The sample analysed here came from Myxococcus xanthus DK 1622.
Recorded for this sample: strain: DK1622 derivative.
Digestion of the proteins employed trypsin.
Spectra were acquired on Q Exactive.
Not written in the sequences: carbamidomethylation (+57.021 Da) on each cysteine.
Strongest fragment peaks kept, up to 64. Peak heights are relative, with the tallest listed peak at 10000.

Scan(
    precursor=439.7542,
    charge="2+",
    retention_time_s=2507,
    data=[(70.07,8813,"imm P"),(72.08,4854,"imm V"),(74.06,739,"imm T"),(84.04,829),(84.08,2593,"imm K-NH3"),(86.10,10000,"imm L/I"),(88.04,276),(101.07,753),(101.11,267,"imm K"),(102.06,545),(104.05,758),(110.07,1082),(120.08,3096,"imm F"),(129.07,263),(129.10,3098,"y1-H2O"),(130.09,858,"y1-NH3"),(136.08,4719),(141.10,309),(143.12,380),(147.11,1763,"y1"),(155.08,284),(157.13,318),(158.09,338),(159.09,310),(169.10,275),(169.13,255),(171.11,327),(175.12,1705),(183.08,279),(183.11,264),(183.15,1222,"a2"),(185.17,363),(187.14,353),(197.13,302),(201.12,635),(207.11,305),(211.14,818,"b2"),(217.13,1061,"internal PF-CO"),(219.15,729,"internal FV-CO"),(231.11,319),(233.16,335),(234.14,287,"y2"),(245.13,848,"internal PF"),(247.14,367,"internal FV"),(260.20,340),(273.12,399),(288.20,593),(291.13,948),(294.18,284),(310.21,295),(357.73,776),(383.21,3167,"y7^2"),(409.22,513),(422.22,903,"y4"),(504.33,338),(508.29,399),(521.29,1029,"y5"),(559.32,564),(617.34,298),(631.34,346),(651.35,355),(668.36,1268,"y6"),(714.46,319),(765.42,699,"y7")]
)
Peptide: LPFVSTSK - 99%
Modified residues: none; Calculated monoisotopic mass: 877.4909 Da; Explained intensity: 67%; Bond coverage: 6 of 7; Source protein: Uncharacterized protein (MXAN_6698, Q1CXQ8); Neutral mass: 877.494 Da